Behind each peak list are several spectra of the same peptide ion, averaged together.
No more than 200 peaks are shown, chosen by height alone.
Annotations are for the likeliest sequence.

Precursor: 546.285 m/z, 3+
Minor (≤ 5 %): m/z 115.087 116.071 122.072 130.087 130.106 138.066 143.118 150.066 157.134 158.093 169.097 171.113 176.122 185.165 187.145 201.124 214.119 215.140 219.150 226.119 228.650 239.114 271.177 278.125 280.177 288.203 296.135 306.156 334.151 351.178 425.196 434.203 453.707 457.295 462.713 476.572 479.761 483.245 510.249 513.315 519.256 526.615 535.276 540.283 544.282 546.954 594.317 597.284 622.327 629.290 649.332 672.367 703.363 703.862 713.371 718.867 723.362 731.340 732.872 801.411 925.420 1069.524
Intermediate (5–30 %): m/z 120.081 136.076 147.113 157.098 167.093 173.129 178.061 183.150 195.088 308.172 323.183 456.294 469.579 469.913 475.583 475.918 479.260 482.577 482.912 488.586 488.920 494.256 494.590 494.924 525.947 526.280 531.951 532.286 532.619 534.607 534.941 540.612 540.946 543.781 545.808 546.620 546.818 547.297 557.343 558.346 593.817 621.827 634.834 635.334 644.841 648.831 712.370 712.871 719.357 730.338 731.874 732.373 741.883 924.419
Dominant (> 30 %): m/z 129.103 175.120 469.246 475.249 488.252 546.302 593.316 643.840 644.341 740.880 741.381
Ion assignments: 175.120 y1, 288.203 y2, 456.294 y4, 228.650 y4 2+, 557.343 y5, 672.367 y6, 801.411 y7, 479.260 y8 2+, 543.781 y9 2+, 593.316 y10 2+, 643.840 y11 2+, 712.370 y12 2+, 475.249 y12 3+, 740.880 y13 2+, 494.256 y13 3+, 157.098 b1, 214.119 b2, 351.178 b3, 731.874 b13 2+, 158.093 y1-NH3, 271.177 y2-NH3, 1069.524 y9-NH3, 634.834 y11-H2O 2+, 703.363 y12-H2O 2+, 723.362 b13-NH3 2+, 129.103 a1, 323.183 a3, 540.283 precursor-H2O 3+, 540.612 precursor-NH3 3+, 167.093 internal-GH-CO, 169.097 internal-PA, 173.129 internal-TV-CO, 195.088 internal-GH, 201.124 internal-TV, 239.114 internal-HT, 278.125 internal-GHT-H2O, 296.135 internal-GHT, 130.106 a1 isotope, 176.122 y1 isotope, 457.295 y4 isotope, 475.583 y12 3+ isotope, 475.918 y12 3+ 2nd isotope, 479.761 y8 2+ isotope, 494.590 y13 3+ isotope, 494.924 y13 3+ 2nd isotope, 540.946 precursor-NH3 3+ isotope, 544.282 y9 2+ isotope, 558.346 y5 isotope, 593.817 y10 2+ isotope, 594.317 y10 2+ 2nd isotope, 635.334 y11-H2O 2+ isotope, 644.341 y11 2+ isotope, 644.841 y11 2+ 2nd isotope, 703.862 y12-H2O 2+ isotope, 712.871 y12 2+ isotope, 713.371 y12 2+ 2nd isotope, 732.373 b13 2+ isotope, 732.872 b13 2+ 2nd isotope, 741.381 y13 2+ isotope, 741.883 y13 2+ 2nd isotope
Candidates, best first:
1) (+43.01)-IGHTVEREDTPAIR 99%
Modifications: carbamylation on the N-terminus | Calculated mass: 1635.8329 Da | Cleavages seen: 12 of 13 | From protein: Large ribosomal subunit protein uL30 (rpmD, P0AG51) | Residues the ladder does not order: P11-A12

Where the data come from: The sample analysed here came from Escherichia coli. Precursors were fragmented using HCD.